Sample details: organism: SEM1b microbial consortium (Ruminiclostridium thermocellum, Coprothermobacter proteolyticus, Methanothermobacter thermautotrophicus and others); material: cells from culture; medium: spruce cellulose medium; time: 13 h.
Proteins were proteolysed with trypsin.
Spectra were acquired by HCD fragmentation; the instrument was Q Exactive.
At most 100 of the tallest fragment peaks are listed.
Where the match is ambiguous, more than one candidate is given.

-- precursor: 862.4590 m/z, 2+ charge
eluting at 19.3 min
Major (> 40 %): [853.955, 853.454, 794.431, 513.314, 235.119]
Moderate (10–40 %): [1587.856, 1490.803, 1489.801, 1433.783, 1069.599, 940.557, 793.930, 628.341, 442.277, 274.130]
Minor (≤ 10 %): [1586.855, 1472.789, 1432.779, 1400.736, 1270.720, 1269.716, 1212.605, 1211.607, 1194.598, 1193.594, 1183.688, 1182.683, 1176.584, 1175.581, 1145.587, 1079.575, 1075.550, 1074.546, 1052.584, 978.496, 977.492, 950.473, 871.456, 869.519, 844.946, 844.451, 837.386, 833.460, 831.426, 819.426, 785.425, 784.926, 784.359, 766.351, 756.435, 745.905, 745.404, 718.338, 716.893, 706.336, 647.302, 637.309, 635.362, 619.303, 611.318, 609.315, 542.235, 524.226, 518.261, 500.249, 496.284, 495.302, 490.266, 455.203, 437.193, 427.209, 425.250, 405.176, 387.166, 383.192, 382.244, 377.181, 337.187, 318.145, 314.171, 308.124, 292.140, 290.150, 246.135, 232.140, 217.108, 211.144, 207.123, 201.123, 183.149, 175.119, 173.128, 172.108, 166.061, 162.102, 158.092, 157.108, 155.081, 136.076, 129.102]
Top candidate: HPGYSIEALKDAPLGR
Probability correct: 99%
Modified residues: none
Formula: C77H122N22O23
Theoretical neutral mass: 1722.9053 Da
Error: -1.1 ppm
Explained intensity: 91%
Backbone bonds with an ion: 14 of 15
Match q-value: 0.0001
Organism: Acetivibrio thermocellus
Matched peaks:
136.076 Imm-Y
155.081 internal PG
157.108 y(1)-H2O
158.092 y(1)-NH3
173.128 internal SI-CO
175.119 y(1)
183.149 internal PL-CO
201.123 internal SI
207.123 a(2)
211.144 internal PL
217.108 b(2)-H2O
232.140 y(2)
235.119 b(2)
274.130 b(3)-H2O
292.140 b(3)
308.124 internal GYS
314.171 internal IEA
318.145 internal PGY
405.176 internal PGYS
425.250 y(4)-NH3
427.209 a(4)
437.193 b(4)-H2O
442.277 y(4)
455.203 b(4)
496.284 y(5)-NH3
513.314 y(5)
518.261 internal PGYSI
524.226 b(5)-H2O
542.235 b(5)
611.318 y(6)-NH3
628.341 y(6)
635.362 y(12)²⁺
637.309 b(6)-H2O
647.302 internal PGYSIE
716.893 y(13)²⁺
745.404 y(14)²⁺
745.905 y(14)²⁺ isotope
756.435 y(7)
766.351 b(7)-H2O
784.359 b(7)
784.926 y(15)-H2O²⁺
793.930 y(15)²⁺
794.431 y(15)²⁺ isotope
837.386 b(8)-H2O
853.454 precursor-H2O²⁺
853.955 precursor-H2O²⁺ isotope
869.519 y(8)
940.557 y(9)
950.473 b(9)-H2O
1069.599 y(10)
1182.683 y(11)
1183.688 y(11) isotope
1193.594 b(11)-H2O
1194.598 b(11)-H2O isotope
1211.607 b(11)
1212.605 b(11) isotope
1269.716 y(12)
1270.720 y(12) isotope
1432.779 y(13)
1433.783 y(13) isotope
1489.801 y(14)
1490.803 y(14) isotope
1586.855 y(15)
1587.856 y(15) isotope